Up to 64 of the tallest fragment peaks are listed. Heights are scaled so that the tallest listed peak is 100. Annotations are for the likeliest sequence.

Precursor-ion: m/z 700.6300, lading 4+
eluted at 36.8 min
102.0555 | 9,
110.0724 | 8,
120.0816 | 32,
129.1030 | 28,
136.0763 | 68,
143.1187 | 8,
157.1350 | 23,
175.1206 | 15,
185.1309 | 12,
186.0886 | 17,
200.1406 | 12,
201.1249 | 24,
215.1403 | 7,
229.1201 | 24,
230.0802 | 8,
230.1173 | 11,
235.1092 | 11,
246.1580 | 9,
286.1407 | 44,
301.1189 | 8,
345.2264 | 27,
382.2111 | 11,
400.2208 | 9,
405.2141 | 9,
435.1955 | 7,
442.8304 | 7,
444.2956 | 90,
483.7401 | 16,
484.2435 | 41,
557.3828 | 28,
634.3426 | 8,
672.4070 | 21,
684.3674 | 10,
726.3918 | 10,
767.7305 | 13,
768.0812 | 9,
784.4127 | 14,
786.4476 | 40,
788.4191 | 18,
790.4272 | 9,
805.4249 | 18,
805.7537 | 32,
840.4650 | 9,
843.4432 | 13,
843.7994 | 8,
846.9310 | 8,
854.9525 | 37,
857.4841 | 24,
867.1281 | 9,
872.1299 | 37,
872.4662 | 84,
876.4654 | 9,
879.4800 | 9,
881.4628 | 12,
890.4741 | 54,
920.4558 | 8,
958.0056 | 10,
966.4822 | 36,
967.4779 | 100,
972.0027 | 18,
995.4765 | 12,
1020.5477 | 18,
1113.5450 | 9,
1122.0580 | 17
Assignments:
175.1206	y1
246.1580	y2
345.2264	y3
444.2956	y4
557.3828	y5
672.4070	y6
786.4476	y7
857.4841	y8
1020.5477	y9
872.1299	y24 3+
186.0886	b2
400.2208	b4
726.3918	b14 2+
790.4272	b15 2+
854.9525	b16 2+
890.4741	b17 2+
972.0027	b18 2+
1122.0580	b21 2+
840.4650	y8-NH3
382.2111	b4-H2O
881.4628	b17-H2O 2+
1113.5450	b21-NH3 2+
201.1249	internal-LS
215.1403	internal-TI
229.1201	internal-DI
230.0802	internal-ND
235.1092	internal-AY
102.0555	immonium E
110.0724	immonium H
136.0763	immonium Y
872.4662	y24 3+ iso1
Candidate: GQTIIEKILSSHSGQEAYANDIVVAR (prob. 0.90)
Mods: none
Calculated monoisotopic mass: 2798.4563 Da
Mass error: +12.4 ppm
Cleavages seen: 14 of 25
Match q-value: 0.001
Protein match: 3-isopropylmalate dehydratase large subunit (leuC, A0A1M6ISZ5)
Position in protein: 2-27

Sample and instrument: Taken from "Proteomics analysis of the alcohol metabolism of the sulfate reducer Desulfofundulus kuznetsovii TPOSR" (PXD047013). The origin of the sample is Desulfofundulus sp. TPOSR. Sample conditions: strain: TPOSR (DSM 110707); genome: GCF_011393055.1; material: cells; treatment: methanol (20 mM) as electron donor; time: mid-exponential phase. The protease here was trypsin. Recorded with HCD fragmentation (instrument: Orbitrap Exploris 480).